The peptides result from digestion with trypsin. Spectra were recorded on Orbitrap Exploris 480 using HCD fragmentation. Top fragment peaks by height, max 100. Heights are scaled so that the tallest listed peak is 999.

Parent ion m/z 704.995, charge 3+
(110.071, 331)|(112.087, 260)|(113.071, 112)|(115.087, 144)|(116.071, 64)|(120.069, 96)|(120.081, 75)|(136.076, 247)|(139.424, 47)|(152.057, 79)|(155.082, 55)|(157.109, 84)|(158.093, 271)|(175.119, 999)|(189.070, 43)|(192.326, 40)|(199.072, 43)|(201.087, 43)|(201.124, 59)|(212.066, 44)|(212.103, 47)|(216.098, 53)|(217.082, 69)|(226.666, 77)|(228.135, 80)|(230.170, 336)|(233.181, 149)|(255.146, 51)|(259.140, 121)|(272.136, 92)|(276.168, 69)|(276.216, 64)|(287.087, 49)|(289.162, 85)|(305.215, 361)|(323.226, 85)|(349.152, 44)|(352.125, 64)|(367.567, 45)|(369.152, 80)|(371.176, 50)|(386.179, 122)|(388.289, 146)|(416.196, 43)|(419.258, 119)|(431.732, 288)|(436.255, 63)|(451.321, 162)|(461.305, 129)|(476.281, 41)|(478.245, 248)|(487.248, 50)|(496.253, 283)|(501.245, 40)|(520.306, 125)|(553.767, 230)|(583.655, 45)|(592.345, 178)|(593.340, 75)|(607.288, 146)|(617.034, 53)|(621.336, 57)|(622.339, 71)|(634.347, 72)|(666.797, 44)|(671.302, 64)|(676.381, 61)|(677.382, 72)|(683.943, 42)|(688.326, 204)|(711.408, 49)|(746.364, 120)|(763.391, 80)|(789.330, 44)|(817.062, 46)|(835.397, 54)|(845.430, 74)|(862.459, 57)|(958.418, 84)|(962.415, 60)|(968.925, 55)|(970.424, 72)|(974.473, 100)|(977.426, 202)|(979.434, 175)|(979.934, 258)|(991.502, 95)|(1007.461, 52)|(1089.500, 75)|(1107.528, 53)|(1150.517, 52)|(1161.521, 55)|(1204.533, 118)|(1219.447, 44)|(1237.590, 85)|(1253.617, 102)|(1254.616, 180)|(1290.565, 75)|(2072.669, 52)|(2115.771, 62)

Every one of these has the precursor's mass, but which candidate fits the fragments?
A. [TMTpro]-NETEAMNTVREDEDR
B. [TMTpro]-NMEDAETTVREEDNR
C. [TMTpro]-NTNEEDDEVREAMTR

C fits best.

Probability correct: 99%
Labelled peaks: y1 175.119, whole tag 305.215, y7(2+) 431.732, y8(2+) 496.253, y1-NH3 158.093, immonium R-NH3 112.087, y4 478.245, y9(2+) 553.767, y5 607.288, b2 520.306, y2-NH3 259.140, b4-NH3 746.364, b1 419.258, y10-NH3 1204.533, y8-NH3 974.473, y8 991.502, y1-H2O 157.109, b4 763.391, y9-NH3 1089.500, y7-NH3 845.430, b3 634.347, y2 276.168, y7 862.459, b6 1007.461, y8-H2O(2+) 487.248, y11-H2O(2+) 666.797